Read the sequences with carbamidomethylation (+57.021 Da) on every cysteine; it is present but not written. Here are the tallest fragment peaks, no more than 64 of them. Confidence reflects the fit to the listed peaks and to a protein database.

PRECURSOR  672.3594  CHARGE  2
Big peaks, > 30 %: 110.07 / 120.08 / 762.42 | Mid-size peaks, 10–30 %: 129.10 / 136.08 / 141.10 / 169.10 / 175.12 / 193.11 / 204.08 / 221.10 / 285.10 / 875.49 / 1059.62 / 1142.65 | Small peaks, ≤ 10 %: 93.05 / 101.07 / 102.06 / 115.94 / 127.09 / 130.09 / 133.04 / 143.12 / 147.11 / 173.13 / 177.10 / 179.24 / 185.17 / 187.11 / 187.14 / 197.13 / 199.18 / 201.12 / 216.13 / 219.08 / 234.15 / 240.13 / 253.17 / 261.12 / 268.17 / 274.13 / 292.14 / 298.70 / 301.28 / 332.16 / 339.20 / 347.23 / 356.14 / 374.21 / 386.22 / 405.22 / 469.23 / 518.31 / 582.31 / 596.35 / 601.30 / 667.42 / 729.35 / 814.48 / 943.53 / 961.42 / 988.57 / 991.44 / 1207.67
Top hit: HM(ox)ALIPYIVDR (99%)
Modified residues: oxidation on M2; Chemical formula: C61H98N16O16S; Mass error: -1.9 ppm; Bonds covered: 5 of 10; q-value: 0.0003; From protein: Small ribosomal subunit protein bS18 (rpsR, P66459); Neutral mass: 1342.704 Da; Stretches of unproven order: H1-M2, P6-D10
Annotation: y1 at 175.12, y6 at 762.42, y7 at 875.49, y9 at 1059.62, b2 at 285.10, b3 at 356.14, b4 at 469.23, b5 at 582.31, b2-64 at 221.10, b3-64 at 292.14, b4-64 at 405.22, b5-64 at 518.31, internal-M(ox)A at 219.08, internal-PY at 261.12, internal-M(ox)AL at 332.16, internal-IPY at 374.21, imm. H at 110.07, imm. Y at 136.08

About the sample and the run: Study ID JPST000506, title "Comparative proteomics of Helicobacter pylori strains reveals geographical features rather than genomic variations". Protease used: trypsin.